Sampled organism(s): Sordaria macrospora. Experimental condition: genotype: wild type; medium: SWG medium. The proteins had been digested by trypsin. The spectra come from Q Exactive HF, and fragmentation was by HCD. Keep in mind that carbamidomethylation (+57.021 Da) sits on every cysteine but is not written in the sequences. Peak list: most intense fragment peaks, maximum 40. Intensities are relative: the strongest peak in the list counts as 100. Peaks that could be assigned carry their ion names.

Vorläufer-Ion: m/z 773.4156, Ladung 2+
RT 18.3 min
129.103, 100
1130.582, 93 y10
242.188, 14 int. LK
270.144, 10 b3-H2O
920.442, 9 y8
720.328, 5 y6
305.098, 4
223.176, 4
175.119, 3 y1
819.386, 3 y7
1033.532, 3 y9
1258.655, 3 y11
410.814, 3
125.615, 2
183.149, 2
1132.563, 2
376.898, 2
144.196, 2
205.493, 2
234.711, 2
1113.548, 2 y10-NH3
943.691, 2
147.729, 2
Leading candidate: SSLKPLTVSTNNER
Estimated confidence: secure
Modified residues: none
Elemental formula: C64H112N20O24
Intensity explained: 53%
Bonds covered: 7 of 13
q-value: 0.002
Observed mass: 1544.817 Da